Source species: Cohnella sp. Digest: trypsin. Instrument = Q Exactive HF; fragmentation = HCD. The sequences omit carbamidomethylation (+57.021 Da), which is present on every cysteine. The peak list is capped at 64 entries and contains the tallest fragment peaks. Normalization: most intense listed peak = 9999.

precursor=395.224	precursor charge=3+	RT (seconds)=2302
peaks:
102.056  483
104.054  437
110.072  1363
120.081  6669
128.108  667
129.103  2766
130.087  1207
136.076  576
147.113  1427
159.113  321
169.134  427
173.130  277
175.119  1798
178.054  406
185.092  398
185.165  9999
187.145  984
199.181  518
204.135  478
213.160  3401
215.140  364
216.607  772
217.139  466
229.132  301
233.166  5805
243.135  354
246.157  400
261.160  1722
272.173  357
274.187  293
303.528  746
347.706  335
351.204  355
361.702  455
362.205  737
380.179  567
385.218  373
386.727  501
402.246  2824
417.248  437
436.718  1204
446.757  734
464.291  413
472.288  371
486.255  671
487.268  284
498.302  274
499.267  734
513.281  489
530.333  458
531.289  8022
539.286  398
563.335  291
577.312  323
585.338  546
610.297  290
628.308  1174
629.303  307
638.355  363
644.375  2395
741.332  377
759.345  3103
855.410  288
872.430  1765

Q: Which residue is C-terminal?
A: K, that is, lysine.

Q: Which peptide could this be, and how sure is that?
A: IVVIMDH(ox)VNK (probable)

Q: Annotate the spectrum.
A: 104.054 is imm M | 110.072 is imm H | 129.103 is y1-H2O | 130.087 is y1-NH3 | 147.113 is y1 | 185.165 is a2 | 213.160 is b2 | 261.160 is y2 | 380.179 is y6++ | 436.718 is y7++ | 486.255 is y8++ | 513.281 is y4 | 610.297 is y5-H2O | 628.308 is y5 | 741.332 is y6-H2O | 759.345 is y6 | 855.410 is y7-NH3 | 872.430 is y7
Further peaks fit a co-eluting peptide: REVLSHLGFK (3+, m/z 395.90): 351.204 is y3 | 385.218 is b3 | 464.291 is y4 | 498.302 is b4 | 585.338 is b5